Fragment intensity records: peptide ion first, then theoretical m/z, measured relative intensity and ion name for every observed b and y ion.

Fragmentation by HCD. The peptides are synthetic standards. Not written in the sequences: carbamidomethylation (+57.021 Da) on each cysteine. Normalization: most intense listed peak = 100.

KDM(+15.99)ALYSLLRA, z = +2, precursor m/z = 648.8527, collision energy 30
• 244.129:23 = b2
• 246.156:12 = y2
• 359.240:8 = y3
• 391.165:10 = b3
• 462.202:8 = b4
• 472.324:11 = y4
• 559.356:50 = y5
• 575.286:19 = b5
• 604.329:18 = b10 2+
• 722.420:100 = y6
• 738.349:8 = b6
• 825.381:5 = b7
• 835.504:53 = y7
• 906.541:49 = y8
• 938.465:7 = b8
• 1053.576:21 = y9
• 1168.603:50 = y10

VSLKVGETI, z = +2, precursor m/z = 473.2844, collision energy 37
• 132.102:100 = y1
• 187.108:41 = b2
• 233.150:67 = y2
• 428.287:75 = b4
• 518.282:17 = y5
• 527.355:6 = b5
• 646.377:44 = y6
• 713.419:11 = b7
• 759.461:27 = y7
• 846.493:36 = y8

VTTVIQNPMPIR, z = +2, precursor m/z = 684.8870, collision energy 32
• 175.119:13 = y1
• 201.123:31 = b2
• 302.171:14 = b3
• 385.256:33 = y3
• 401.239:16 = b4
• 428.229:5 = y7 2+
• 484.771:4 = y8 2+
• 514.324:5 = b5
• 516.296:5 = y4
• 613.349:80 = y5
• 727.392:67 = y6
• 855.451:100 = y7
• 968.535:99 = y8
• 1067.603:29 = y9
• 1168.651:38 = y10
• 1269.698:4 = y11

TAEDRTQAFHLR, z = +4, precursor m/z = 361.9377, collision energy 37
• 173.092:42 = b2
• 175.119:100 = y1
• 213.135:42 = y3 2+
• 288.203:75 = y2
• 386.217:4 = y6 2+
• 425.262:79 = y3
• 514.791:10 = y8 2+
• 572.330:45 = y4
• 636.826:11 = y10 2+
• 643.367:24 = y5
• 771.426:7 = y6
• 872.474:8 = y7

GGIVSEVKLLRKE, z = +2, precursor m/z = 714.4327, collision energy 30
• 148.060:4 = y1
• 228.134:84 = b3
• 276.155:17 = y2
• 327.203:26 = b4
• 393.763:2 = y6 2+
• 414.235:7 = b5
• 432.257:29 = y3
• 443.298:6 = y7 2+
• 498.808:2 = b10 2+
• 507.819:4 = y8 2+
• 543.277:18 = b6
• 545.341:33 = y4
• 551.335:62 = y9 2+
• 576.859:18 = b11 2+
• 600.869:67 = y10 2+
• 640.906:63 = b12 2+
• 642.346:12 = b7
• 657.411:13 = y11 2+
• 658.425:53 = y5
• 685.922:9 = y12 2+
• 786.520:68 = y6
• 883.525:14 = b9
• 885.588:49 = y7
• 996.609:10 = b10
• 1014.631:30 = y8
• 1101.663:100 = y9
• 1152.710:8 = b11
• 1200.731:22 = y10

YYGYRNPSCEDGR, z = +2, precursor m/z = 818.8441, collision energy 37
• 175.119:16 = y1
• 232.140:100 = y2
• 327.134:9 = b2
• 347.167:10 = y3
• 384.155:13 = b3
• 409.185:1 = b6 2+
• 636.241:6 = y5
• 703.320:9 = b5
• 723.273:3 = y6
• 817.363:9 = b6
• 820.325:33 = y7
• 934.368:18 = y8
• 1290.521:3 = b10
• 1405.548:28 = b11

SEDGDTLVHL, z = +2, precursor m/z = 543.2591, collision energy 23
• 132.102:10 = y1
• 217.082:59 = b2
• 269.161:15 = y2
• 332.109:14 = b3
• 368.229:6 = y3
• 389.130:3 = b4
• 435.222:2 = y8 2+
• 481.313:6 = y4
• 499.743:3 = y9 2+
• 504.157:4 = b5
• 582.361:11 = y5
• 605.205:1 = b6
• 697.388:5 = y6
• 718.289:1 = b7
• 754.409:23 = y7
• 869.436:100 = y8

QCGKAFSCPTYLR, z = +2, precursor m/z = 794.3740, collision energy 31
• 175.119:36 = y1
• 288.203:7 = y2
• 289.096:19 = b2
• 346.118:7 = b3
• 451.266:4 = y3
• 545.250:5 = b5
• 552.314:6 = y4
• 621.819:6 = y10 2+
• 649.367:45 = y5
• 692.318:4 = b6
• 730.345:27 = y12 2+
• 809.397:27 = y6
• 896.429:68 = y7
• 1043.498:90 = y8
• 1114.535:100 = y9
• 1242.630:11 = y10
• 1299.651:51 = y11

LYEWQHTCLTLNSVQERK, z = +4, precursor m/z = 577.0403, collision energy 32
• 147.113:13 = y1
• 152.111:1 = y2 2+
• 277.155:49 = b2
• 280.661:4 = y4 2+
• 303.214:20 = y2
• 330.195:14 = y5 2+
• 373.711:22 = y6 2+
• 406.197:8 = b3
• 430.733:31 = y7 2+
• 432.257:13 = y3
• 487.275:20 = y8 2+
• 529.275:10 = y13 3+
• 537.799:14 = y9 2+
• 559.740:5 = b8 2+
• 560.315:97 = y4
• 571.962:5 = y14 3+
• 594.341:6 = y10 2+
• 633.988:24 = y15 3+
• 659.383:39 = y5
• 666.806:8 = b10 2+
• 674.356:12 = y11 2+
• 677.002:54 = y16 3+
• 720.349:4 = b17 3+
• 724.880:29 = y12 2+
• 731.357:46 = y17 3+
• 746.416:71 = y6
• 793.409:66 = y13 2+
• 857.439:18 = y14 2+
• 860.458:100 = y7
• 950.478:15 = y15 2+
• 973.543:30 = y8
• 1074.590:18 = y9
• 1118.472:6 = b8
• 1332.604:2 = b10
• 1347.705:4 = y11

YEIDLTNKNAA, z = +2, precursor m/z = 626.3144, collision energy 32
• 161.092:7 = y2
• 275.135:2 = y3
• 293.113:100 = b2
• 403.230:16 = y4
• 406.197:4 = b3
• 517.273:10 = y5
• 521.224:11 = b4
• 618.321:17 = y6
• 634.308:2 = b5
• 731.405:10 = y7
• 846.432:18 = y8
• 959.516:16 = y9
• 977.494:3 = b8
• 1088.558:3 = y10
• 1091.537:3 = b9

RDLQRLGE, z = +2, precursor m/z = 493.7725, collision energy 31
• 148.060:31 = y1
• 205.082:41 = y2
• 272.135:46 = b2
• 318.166:17 = y3
• 335.193:72 = b5 2+
• 385.219:30 = b3
• 513.278:28 = b4
• 715.410:100 = y6
• 830.437:65 = y7

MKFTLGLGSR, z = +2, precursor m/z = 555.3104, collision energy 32
• 175.119:4 = y1
• 260.143:22 = b2
• 319.172:4 = y3
• 407.211:16 = b3
• 432.257:4 = y4
• 489.278:31 = y5
• 489.790:18 = y9 2+
• 508.259:2 = b4
• 602.362:19 = y6
• 621.343:2 = b5
• 703.410:44 = y7
• 850.478:100 = y8
• 978.573:6 = y9

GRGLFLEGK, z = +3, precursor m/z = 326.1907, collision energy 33
• 147.113:41 = y1
• 204.134:100 = y2
• 214.130:21 = b2
• 223.634:2 = y4 2+
• 271.151:51 = b3
• 333.177:38 = y3
• 384.235:82 = b4
• 446.261:27 = y4
• 531.304:57 = b5
• 593.329:1 = y5
• 644.388:2 = b6

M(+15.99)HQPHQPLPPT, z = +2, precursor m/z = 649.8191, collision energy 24
• 217.118:8 = y2
• 285.102:6 = b2
• 314.171:100 = y3
• 388.169:5 = b6 2+
• 413.160:6 = b3
• 436.695:2 = b7 2+
• 493.237:19 = b8 2+
• 524.308:4 = y5
• 541.764:15 = b9 2+
• 590.290:3 = b10 2+
• 647.272:3 = b5
• 652.366:1 = y6
• 775.330:9 = b6
• 886.478:6 = y8
• 985.467:60 = b8
• 1014.537:2 = y9